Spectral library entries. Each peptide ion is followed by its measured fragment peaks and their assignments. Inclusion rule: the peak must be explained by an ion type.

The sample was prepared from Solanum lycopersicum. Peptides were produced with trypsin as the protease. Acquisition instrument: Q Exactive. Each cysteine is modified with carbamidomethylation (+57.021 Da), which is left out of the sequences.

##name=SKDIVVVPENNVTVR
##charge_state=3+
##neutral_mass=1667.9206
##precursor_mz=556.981
Product m/z  I(rel)       assignment
928.483      1.00         y8
831.434      0.40         y7
702.391      0.52         y6
642.386      0.34         b6
543.315      0.41         b5
464.746      0.51         y8²⁺
456.235      0.11         y8-NH3²⁺
375.236      0.25         y3
331.161      0.10         b3
229.119      0.11         int(DI)
227.103      0.11         int(PE)
201.123      0.22         int(VT)
199.108      0.15         b2-NH3
175.119      0.48         y1
166.086      0.14         b3²⁺
Estimated probability: 0.99

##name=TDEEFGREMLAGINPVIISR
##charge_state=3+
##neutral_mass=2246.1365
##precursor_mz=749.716
Product m/z  I(rel)       assignment
1336.589     0.59         b12
1279.562     0.09         b11
1208.533     0.20         b10
1095.445     0.34         b9
1039.638     0.20         y10
1016.045     0.06         y18²⁺
968.586      0.30         y9
964.410      0.18         b8
951.521      0.09         y17²⁺
835.370      0.06         b7
798.485      0.65         y7
684.440      1.00         y6
587.391      0.17         y5
488.319      0.33         y4
375.237      0.16         y3
342.725      0.23         y6²⁺
311.172      0.08         int(NPV)
310.214      0.06         int(PVI)
245.128      0.10         y2-NH3
228.134      0.09         int(IN)
217.082      0.20         b2
213.159      0.04         int(VI)
201.123      0.05         int(IS)
197.129      0.07         int(PV)
189.088      0.07         a2
185.165      0.06         int(VI-CO)
175.119      0.16         y1
173.129      0.18         int(IS-CO)
171.113      0.07         int(GI)
169.134      0.09         int(PV-CO)
143.118      0.06         int(GI-CO)
120.081      0.30         immonium F
Estimated probability: 0.99

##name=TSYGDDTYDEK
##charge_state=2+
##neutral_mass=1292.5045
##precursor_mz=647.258
Product m/z  I(rel)       assignment
1192.478     0.03         y10
1105.433     0.31         y9
1087.424     0.02         y9-H2O
942.368      0.61         y8
924.359      0.03         y8-H2O
885.345      0.11         y7
770.320      0.16         y6
655.292      0.16         y5
554.246      0.09         y4
524.206      0.02         b5
506.190      0.02         b5-H2O
451.146      0.02         int(YGDD)
391.184      0.15         y3
389.129      0.03         int(GDDT)
336.120      0.03         int(YGD)
334.140      0.03         b3-H2O
276.156      0.17         y2
258.145      0.13         y2-H2O
251.102      0.02         int(SY)
223.108      0.16         int(SY-CO)
221.092      0.02         int(YG)
217.082      0.02         int(DT)
189.087      0.21         b2
171.077      0.04         b2-H2O
161.092      0.41         a2
147.113      0.03         y1
136.076      1.00         immonium Y
130.086      0.02         y1-NH3
129.102      0.06         y1-H2O
Estimated probability: 0.99

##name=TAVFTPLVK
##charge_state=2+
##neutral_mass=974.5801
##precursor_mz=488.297
Product m/z  I(rel)       assignment
874.539      0.03         y8
803.501      0.24         y7
785.498      0.02         y7-H2O
704.435      0.35         y6
686.422      0.09         y6-H2O
557.366      0.23         y5
539.355      0.05         y5-H2O
459.260      0.03         int(FTPL)
456.318      0.65         y4
411.261      0.06         int(TPLV)
401.217      0.04         b4-H2O
359.267      0.02         y3
346.177      0.03         int(FTP)
328.166      0.03         int(FTP-H2O)
312.192      0.07         int(TPL)
310.212      0.15         int(PLV)
294.181      0.05         int(TPL-H2O)
272.161      0.06         b3
249.124      0.05         int(FT)
247.145      0.08         int(VF)
246.181      0.19         y2
228.171      0.03         y2-H2O
221.128      0.02         int(FT-CO)
219.149      0.14         int(VF-CO)
211.144      0.26         int(PL)
199.108      0.02         int(TP)
183.149      0.09         int(PL-CO)
181.097      0.02         int(TP-H2O)
173.092      0.84         b2
171.113      0.04         int(AV)
147.113      0.13         y1
145.097      1.00         a2
143.118      0.11         int(AV-CO)
130.086      0.05         y1-NH3
129.103      0.12         y1-H2O
120.081      0.26         immonium F
Estimated probability: 0.99

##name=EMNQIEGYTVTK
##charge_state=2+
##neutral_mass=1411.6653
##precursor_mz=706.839
Product m/z  I(rel)       assignment
910.489      0.29         y8
797.407      1.00         y7
779.389      0.19         y7-H2O
668.364      0.52         y6
485.183      0.15         b4-H2O
357.123      0.47         b3-H2O
347.230      0.18         y3
248.161      0.30         y2
243.109      0.48         int(NQ)
233.096      0.27         a2
201.124      0.16         int(TV)
173.129      0.29         int(TV-CO)
147.113      0.29         y1
136.076      0.70         immonium Y
129.102      0.56         y1-H2O
Estimated probability: 0.99